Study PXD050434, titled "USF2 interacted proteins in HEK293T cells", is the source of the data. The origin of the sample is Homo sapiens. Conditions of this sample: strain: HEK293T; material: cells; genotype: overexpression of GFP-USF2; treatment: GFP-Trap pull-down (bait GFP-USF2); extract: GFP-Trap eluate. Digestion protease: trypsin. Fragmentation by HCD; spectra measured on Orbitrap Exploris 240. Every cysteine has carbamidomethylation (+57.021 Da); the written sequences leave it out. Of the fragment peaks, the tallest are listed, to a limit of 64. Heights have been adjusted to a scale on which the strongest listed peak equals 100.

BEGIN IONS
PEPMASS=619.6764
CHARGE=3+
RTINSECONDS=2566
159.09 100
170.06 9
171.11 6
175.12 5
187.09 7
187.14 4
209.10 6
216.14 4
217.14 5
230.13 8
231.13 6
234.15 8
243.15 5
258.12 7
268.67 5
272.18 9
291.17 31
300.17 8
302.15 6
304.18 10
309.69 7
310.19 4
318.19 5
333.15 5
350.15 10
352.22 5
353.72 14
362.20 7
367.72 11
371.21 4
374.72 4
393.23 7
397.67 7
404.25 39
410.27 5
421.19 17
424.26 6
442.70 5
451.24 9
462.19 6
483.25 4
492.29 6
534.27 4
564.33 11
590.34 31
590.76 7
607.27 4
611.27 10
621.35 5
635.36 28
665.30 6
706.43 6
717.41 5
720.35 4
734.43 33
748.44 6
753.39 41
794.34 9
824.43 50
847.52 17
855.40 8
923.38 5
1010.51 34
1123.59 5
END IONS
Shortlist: {"NKHAIAVIWAYWLGSK": "confident, 99%"}
PTMs: none
Matched intensity: 70%
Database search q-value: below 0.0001
Taxon: Homo sapiens
Assigned peaks:
159.09 → W immonium
171.11 → internal AV
209.10 → internal HA
216.14 → y2-H2O
230.13 → internal WA-CO
234.15 → y2
243.15 → b2
258.12 → internal WA
272.18 → internal IW-CO
291.17 → y3
300.17 → internal IW
350.15 → internal YW
362.20 → b3-H2O
367.72 → b7++
371.21 → internal IWA
393.23 → internal HAIA
404.25 → y4
421.19 → internal WAY
424.26 → b8++
451.24 → b4
534.27 → internal IWAY
564.33 → b5
607.27 → internal WAYW
635.36 → b6
717.41 → b7-NH3
734.43 → b7
753.39 → y6
824.43 → y7
847.52 → b8
1010.51 → y8
1123.59 → y9